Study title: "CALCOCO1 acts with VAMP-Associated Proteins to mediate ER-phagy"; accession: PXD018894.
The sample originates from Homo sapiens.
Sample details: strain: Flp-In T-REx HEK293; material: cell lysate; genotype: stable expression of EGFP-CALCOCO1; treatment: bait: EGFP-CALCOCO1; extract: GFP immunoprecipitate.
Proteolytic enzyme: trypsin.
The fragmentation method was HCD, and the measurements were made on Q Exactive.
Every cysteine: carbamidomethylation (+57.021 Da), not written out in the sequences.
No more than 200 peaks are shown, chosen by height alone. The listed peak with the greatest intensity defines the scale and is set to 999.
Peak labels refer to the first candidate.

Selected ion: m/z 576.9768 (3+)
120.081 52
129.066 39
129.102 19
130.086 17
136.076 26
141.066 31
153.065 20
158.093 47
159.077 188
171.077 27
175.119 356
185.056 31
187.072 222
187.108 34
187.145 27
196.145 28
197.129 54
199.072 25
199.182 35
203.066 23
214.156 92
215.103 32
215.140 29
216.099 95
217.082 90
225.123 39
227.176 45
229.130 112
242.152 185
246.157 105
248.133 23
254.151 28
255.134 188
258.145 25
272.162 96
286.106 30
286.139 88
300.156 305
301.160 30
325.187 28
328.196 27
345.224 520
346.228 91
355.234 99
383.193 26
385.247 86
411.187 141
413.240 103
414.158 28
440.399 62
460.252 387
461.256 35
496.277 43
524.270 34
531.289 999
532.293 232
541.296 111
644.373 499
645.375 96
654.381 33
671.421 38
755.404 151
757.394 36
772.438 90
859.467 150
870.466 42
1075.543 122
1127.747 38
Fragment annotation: 175.119 y1, 246.157 y2, 345.224 y3, 460.252 y4, 531.289 y5, 644.373 y6, 772.438 y7, 859.467 y8, 1075.543 y10, 187.072 b2, 300.156 b3, 413.240 b4, 541.296 b5, 654.381 b6, 870.466 b8, 158.093 y1-NH3, 229.130 y2-NH3, 328.196 y3-NH3, 755.404 y7-NH3, 524.270 b5-NH3, 159.077 a2, 272.162 a3, 385.247 a4, 185.056 int. DS-H2O, 187.108 int. DV-CO, 187.145 int. LT-CO, 197.129 int. LT-H2O, 199.072 int. TD-H2O, 199.182 int. LL-CO, 203.066 int. DS, 214.156 int. LQ-CO, 215.103 int. DV, 215.140 int. LT, 216.099 int. SQ, 217.082 int. TD, 227.176 int. LL, 242.152 int. LQ, 286.139 int. ADV, 355.234 int. LLQ, 301.160 b3 isotope, 346.228 y3 isotope, 461.256 y4 isotope, 532.293 y5 isotope, 645.375 y6 isotope
Sequence: N[Deamidated]ALLQLTDSQIADVAR
ID confidence: 0.98
Modifications: deamidation on N1
Theoretical neutral mass: 1727.9054 Da
Intensity explained: 86%
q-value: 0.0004
Protein's organism: Homo sapiens
Neutral mass: 1727.909 Da
Order not shown by the fragments: N1-A2, T7-D8